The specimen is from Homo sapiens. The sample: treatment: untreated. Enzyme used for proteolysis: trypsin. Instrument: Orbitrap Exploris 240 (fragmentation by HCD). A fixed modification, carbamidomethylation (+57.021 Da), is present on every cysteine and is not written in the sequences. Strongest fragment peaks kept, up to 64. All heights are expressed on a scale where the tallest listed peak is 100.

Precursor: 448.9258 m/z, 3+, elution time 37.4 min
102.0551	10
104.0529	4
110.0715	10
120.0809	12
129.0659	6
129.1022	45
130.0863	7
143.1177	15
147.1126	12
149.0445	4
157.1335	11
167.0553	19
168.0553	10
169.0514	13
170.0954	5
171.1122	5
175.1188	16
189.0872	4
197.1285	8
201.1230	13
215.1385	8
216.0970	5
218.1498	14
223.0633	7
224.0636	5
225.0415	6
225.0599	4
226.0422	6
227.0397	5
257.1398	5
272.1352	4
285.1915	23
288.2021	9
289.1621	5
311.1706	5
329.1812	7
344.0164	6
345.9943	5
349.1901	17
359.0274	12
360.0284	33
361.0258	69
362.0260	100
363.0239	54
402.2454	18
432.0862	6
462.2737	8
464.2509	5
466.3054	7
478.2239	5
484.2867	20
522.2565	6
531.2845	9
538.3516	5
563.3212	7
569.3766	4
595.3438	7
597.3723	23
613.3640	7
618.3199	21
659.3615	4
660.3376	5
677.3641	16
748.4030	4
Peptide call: AGLKNIANTLMAK (confidence 99%)
Modified residues: none
Chemical formula: C58H105N17O17S
Error: -2.9 ppm
Bond coverage: 9 of 12
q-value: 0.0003
Protein match: Pre-mRNA-processing factor 6 (PRPF6, O94906)
Protein positions: 790-802
Assignments:
- immonium M, 104.0529
- b2, 129.0659
- y1-18, 129.1022
- y1-17, 130.0863
- y1, 147.1126
- y2-17, 201.1230
- y2, 218.1498
- y3, 349.1901
- y4, 462.2737
- b5, 484.2867
- y5, 563.3212
- a6, 569.3766
- b6, 597.3723
- y6-17, 660.3376
- y6, 677.3641
- y7, 748.4030